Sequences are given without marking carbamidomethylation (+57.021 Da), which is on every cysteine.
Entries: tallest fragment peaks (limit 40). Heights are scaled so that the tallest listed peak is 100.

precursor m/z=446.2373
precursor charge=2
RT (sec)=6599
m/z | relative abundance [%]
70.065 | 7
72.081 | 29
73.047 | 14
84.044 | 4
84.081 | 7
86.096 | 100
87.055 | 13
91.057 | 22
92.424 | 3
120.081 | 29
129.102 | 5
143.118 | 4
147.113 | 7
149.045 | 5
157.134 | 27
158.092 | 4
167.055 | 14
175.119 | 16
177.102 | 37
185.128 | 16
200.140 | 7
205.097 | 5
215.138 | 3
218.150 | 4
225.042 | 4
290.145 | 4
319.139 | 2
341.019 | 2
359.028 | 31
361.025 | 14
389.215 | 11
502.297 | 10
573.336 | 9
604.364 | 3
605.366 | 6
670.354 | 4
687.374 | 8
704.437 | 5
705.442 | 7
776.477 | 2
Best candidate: GFNALVDR, almost certain, 99%
Mods: none | Error: -1.1 ppm | Intensity explained: 64% | Precursor neutral mass: 890.460 Da | Cleavage: one end was not made by the enzyme
Peaks accounted for: {"175.119": "y1", "290.145": "y2", "389.215": "y3", "502.297": "y4", "573.336": "y5", "687.374": "y6", "205.097": "b2", "319.139": "b3", "158.092": "y1-NH3", "670.354": "y6-NH3", "177.102": "a2", "157.134": "AL-CO internal", "185.128": "AL internal", "72.081": "immonium V", "86.096": "immonium L/I", "87.055": "immonium N", "120.081": "immonium F"}

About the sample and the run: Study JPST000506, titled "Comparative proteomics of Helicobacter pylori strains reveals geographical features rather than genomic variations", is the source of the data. The study profiles the whole proteomes of 7 Helicobacter pylori strains by LC-MS/MS. It searches the data against a non-redundant tryptic peptide database built from 52 sequenced H. pylori genomes, so that strains without a sequenced genome can also be analysed. Strains are clustered by proteome profile and compared with genome-based clustering, and phosphorylation sites are identified. Sample details: organism: Helicobacter pylori. The proteins had been digested by trypsin.